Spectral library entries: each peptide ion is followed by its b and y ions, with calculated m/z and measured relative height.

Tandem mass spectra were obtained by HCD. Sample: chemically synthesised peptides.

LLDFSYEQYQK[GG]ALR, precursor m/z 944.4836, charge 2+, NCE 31
pk 175.1190 38 y1
pk 227.1754 38 b2
pk 288.2030 23 y2
pk 342.2024 100 b3
pk 359.2401 42 y3
pk 489.2708 6 b4
pk 510.7829 3 y7++
pk 575.3042 5 y8++
pk 576.3028 13 b5
pk 601.3780 40 y4
pk 656.8359 8 y9++
pk 700.3519 10 y10++
pk 729.4366 55 y5
pk 739.3661 5 b6
pk 765.3672 3 b11++
pk 773.8860 13 y11++
pk 831.3995 13 y12++
pk 868.4087 5 b7
pk 887.9416 16 y13++
pk 892.4999 79 y6
pk 996.4673 5 b8
pk 1020.5585 84 y7
pk 1149.6011 93 y8
pk 1159.5306 3 b9
pk 1312.6644 66 y9
pk 1399.6964 65 y10
pk 1529.7271 3 b11
pk 1546.7649 16 y11
pk 1661.7919 21 y12

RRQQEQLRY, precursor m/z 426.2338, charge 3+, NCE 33
pk 157.1084 23 b2++
pk 182.0812 100 y1
pk 221.1377 15 b3++
pk 313.2095 15 b2
pk 338.1823 46 y2
pk 349.6883 46 b5++
pk 413.7176 92 b6++
pk 441.2681 31 b3
pk 451.2664 62 y3
pk 470.2596 31 b7++
pk 579.3250 77 y4
pk 708.3675 38 y5
pk 836.4261 15 y6
pk 964.4847 8 y7

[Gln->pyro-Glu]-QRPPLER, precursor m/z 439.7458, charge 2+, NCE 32
pk 175.1190 35 y1
pk 257.6528 3 y4++
pk 268.1404 83 b2
pk 304.1616 4 y2
pk 306.1792 41 y5++
pk 365.1932 4 b3
pk 417.2456 4 y3
pk 514.2984 22 y4
pk 575.3300 13 b5
pk 611.3511 100 y5
pk 704.3726 18 b6